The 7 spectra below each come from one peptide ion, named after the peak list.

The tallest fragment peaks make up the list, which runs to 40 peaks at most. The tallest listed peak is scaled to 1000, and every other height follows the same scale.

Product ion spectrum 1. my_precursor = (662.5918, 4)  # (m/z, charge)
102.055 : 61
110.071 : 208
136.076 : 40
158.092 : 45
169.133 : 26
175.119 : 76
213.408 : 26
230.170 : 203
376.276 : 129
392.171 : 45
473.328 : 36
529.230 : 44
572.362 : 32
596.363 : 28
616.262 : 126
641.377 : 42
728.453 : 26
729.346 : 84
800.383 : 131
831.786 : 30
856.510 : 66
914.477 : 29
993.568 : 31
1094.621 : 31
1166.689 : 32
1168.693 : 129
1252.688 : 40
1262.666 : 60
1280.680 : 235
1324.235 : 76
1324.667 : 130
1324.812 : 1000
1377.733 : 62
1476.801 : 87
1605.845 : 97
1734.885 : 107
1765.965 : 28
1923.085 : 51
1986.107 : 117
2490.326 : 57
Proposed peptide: [TMT6plex]-VVGSVGQHTGEPVEELALSHC[Carbamidomethyl]GR - confident
Calculated mass: 2646.3387 Da
Share of listed intensity explained: 49%
Bond coverage: 16 of 22
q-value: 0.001
Protein: WD repeat-containing protein 55 (WDR55, Q9H6Y2)
Location: 286-308
Organism: Homo sapiens
Precursor neutral mass: 2646.338 Da
Labelled peaks: y1 175.119, y3 392.171, y4 529.230, y5 616.262, y6 729.346, y7 800.383, b4 572.362, b6 728.453, b7 856.510, b8 993.568, b9 1094.621, b11 1280.680, b12 1377.733, b13 1476.801, b14 1605.845, b15 1734.885, y1-NH3 158.092, b11-H2O 1262.666, a11 1252.688, Imm-E 102.055, Imm-H 110.071, cleaved tag 230.170

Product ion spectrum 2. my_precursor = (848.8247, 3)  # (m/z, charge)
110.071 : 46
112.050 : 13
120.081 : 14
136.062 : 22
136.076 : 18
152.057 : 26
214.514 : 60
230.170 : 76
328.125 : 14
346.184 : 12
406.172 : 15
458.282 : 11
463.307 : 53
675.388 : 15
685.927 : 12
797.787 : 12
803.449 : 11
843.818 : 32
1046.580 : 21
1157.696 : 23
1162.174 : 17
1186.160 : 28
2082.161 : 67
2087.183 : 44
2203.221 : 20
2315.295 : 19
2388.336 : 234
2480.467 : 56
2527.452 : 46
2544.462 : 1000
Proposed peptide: [TMT6plex]-IDK[TMT6plex]VNEIVETNRPDSK[TMT6plex] - fairly confident
Calculated mass: 2543.4528 Da
Share of listed intensity explained: 64%
Bond coverage: 5 of 15
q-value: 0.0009
Protein: 26S proteasome non-ATPase regulatory subunit 6 (PSMD6, Q15008)
Location: 347-362
Organism: Homo sapiens
Precursor neutral mass: 2543.452 Da
Labelled peaks: y2 463.307, y4 675.388, y7 1046.580, y14 2087.183, b2 458.282, b6 1157.696, b14 2082.161, p 2544.462, cleaved tag 230.170

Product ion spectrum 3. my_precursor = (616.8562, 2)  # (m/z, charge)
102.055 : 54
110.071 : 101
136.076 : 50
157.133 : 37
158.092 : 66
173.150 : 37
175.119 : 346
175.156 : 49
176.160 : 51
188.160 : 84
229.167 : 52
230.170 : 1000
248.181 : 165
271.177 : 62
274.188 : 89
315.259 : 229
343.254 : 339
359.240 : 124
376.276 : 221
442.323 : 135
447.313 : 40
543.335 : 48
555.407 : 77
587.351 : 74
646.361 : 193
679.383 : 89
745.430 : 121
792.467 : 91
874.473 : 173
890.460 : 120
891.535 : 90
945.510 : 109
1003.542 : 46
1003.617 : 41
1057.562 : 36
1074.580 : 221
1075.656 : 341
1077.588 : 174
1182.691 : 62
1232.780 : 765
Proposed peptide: [TMT6plex]-LSSEVEALR - confident
Calculated mass: 1231.6975 Da
Share of listed intensity explained: 49%
Bond coverage: 6 of 8
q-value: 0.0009
Protein: Desmoplakin (DSP, P15924)
Location: 1657-1665
Organism: Homo sapiens
Precursor neutral mass: 1231.698 Da
Labelled peaks: y1 175.119, y3 359.240, y5 587.351, y8 890.460, b1 343.254, b4 646.361, b5 745.430, b6 874.473, b7 945.510, y1-NH3 158.092, y2-NH3 271.177, a1 315.259, Imm-E 102.055, cleaved tag 230.170

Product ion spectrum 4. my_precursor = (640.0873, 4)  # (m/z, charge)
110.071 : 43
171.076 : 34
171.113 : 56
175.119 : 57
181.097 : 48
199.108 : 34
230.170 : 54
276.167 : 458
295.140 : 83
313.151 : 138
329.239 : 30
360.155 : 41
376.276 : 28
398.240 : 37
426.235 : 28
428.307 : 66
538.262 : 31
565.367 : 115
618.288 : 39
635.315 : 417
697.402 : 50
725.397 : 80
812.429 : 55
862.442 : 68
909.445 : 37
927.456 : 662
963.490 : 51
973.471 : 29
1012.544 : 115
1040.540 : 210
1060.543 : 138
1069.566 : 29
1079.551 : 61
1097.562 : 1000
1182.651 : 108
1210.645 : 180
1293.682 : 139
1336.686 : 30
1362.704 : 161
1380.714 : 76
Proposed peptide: [TMT6plex]-VVHC[Carbamidomethyl]SDLGLTSVPTNIPFDTR - confident
Calculated mass: 2556.3209 Da
Share of listed intensity explained: 94%
Bond coverage: 16 of 20
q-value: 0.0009
Protein: Asporin (ASPN, Q9BXN1)
Location: 85-105
Organism: Homo sapiens
Precursor neutral mass: 2556.320 Da
Labelled peaks: y1 175.119, y2 276.167, y4 538.262, y5 635.315, y7 862.442, y8 963.490, y9 1060.543, b1 329.239, b2 428.307, b3 565.367, b4 725.397, b5 812.429, b6 927.456, b7 1040.540, b8 1097.562, b9 1210.645, y5-NH3 618.288, b6-H2O 909.445, b8-H2O 1079.551, b10-H2O 1293.682, b11-H2O 1380.714, a4 697.402, a7 1012.544, a8 1069.566, a9 1182.651, LG internal 171.113, PT-H2O internal 181.097, PT internal 199.108, PTN-H2O internal 295.140, PTN internal 313.151, PFD internal 360.155, PTNI internal 426.235, Imm-H 110.071, cleaved tag 230.170

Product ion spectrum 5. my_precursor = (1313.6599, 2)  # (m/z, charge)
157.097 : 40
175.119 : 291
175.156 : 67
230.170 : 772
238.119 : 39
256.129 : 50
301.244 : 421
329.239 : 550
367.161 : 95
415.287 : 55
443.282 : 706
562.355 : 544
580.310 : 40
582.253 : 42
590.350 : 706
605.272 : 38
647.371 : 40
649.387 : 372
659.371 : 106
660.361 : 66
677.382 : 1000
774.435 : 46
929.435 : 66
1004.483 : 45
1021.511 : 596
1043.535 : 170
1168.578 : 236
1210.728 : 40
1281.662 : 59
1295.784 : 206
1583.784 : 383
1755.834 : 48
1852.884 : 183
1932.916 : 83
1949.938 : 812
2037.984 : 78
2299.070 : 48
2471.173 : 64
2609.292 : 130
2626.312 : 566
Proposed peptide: [TMT6plex]-VNFSPPGDTNSLFPGTWYLER - confident
Calculated mass: 2625.3066 Da
Share of listed intensity explained: 92%
Bond coverage: 12 of 20
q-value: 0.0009
Protein: Hydroxymethylglutaryl-CoA synthase, mitochondrial (HMGCS2, P54868)
Location: 474-494
Organism: Homo sapiens
Precursor neutral mass: 2625.305 Da
Labelled peaks: y1 175.119, y4 580.310, y8 1021.511, y9 1168.578, y10 1281.662, y13 1583.784, y15 1755.834, y16 1852.884, y17 1949.938, b1 329.239, b2 443.282, b3 590.350, b4 677.382, b5 774.435, b8 1043.535, y8-NH3 1004.483, y17-NH3 1932.916, b4-H2O 659.371, b4-NH3 660.361, a1 301.244, a2 415.287, a3 562.355, a4 649.387, p 2626.312, PGT-H2O internal 238.119, PGT internal 256.129, PPGD internal 367.161, PPGDTN internal 582.253, PGTWY internal 605.272, cleaved tag 230.170

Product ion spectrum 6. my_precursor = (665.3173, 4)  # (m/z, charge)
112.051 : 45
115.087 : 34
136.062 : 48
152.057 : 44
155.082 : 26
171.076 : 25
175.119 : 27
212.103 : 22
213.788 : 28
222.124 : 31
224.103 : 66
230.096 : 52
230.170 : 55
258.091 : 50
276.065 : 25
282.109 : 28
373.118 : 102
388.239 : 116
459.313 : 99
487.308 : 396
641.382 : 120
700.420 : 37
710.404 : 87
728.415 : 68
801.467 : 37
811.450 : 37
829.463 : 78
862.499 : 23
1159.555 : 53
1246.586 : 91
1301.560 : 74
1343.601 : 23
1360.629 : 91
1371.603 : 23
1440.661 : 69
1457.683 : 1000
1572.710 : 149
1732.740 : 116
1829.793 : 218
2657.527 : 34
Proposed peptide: [TMT6plex]-GTVPGSTPC[Carbamidomethyl]DPNSGSC[Carbamidomethyl]YC[Carbamidomethyl]K[TMT6plex]R - confident
Calculated mass: 2657.2402 Da
Share of listed intensity explained: 87%
Bond coverage: 12 of 19
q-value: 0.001
Protein: Laminin subunit beta-2 (LAMB2, P55268)
Location: 476-495
Organism: Homo sapiens
Precursor neutral mass: 2657.240 Da
Labelled peaks: y1 175.119, y7 1159.555, y8 1246.586, y9 1360.629, y10 1457.683, y11 1572.710, y12 1732.740, y13 1829.793, b2 388.239, b3 487.308, b5 641.382, b6 728.415, b7 829.463, y9-NH3 1343.601, y10-NH3 1440.661, b6-H2O 710.404, b7-H2O 811.450, a3 459.313, a6 700.420, a7 801.467, PG internal 155.082, PN internal 212.103, PC[Carbamidomethyl]-CO internal 230.096, PC[Carbamidomethyl] internal 258.091, C[Carbamidomethyl]D internal 276.065, PC[Carbamidomethyl]D internal 373.118, cleaved tag 230.170

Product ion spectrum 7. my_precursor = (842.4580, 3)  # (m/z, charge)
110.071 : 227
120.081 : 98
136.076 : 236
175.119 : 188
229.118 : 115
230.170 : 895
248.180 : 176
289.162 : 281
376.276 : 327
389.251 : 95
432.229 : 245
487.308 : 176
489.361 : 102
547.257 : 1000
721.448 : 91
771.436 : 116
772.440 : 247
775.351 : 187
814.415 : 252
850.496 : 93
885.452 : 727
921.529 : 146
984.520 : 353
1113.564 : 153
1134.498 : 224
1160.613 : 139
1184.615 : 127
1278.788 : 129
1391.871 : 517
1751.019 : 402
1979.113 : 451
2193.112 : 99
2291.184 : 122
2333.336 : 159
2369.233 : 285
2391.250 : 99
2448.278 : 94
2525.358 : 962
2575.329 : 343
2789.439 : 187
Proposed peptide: [TMT6plex]-SDDPMPFDIK[TMT6plex]AEMTLK[TMT6plex] - confident
Calculated mass: 2524.3526 Da
Share of listed intensity explained: 54%
Bond coverage: 10 of 15
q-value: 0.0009
Protein: Carbonyl reductase [NADPH] 3 (CBR3, O75828)
Location: 97-112
Organism: Homo sapiens
Precursor neutral mass: 2524.352 Da
Labelled peaks: y1 376.276, y2 489.361, y4 721.448, y5 850.496, y6 921.529, y7 1278.788, y8 1391.871, y11 1751.019, y13 1979.113, b2 432.229, b3 547.257, b5 775.351, b8 1134.498, p 2525.358, Imm-F 120.081, cleaved tag 230.170

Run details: organism=Homo sapiens. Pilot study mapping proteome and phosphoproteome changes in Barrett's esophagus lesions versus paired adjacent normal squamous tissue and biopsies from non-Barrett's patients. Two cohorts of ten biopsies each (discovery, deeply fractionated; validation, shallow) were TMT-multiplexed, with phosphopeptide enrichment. For digestion, trypsin was used. Data were collected on Q Exactive HF-X. Peaks come from MaxQuant's processed lists, in which most multiply charged fragments are given as 1+.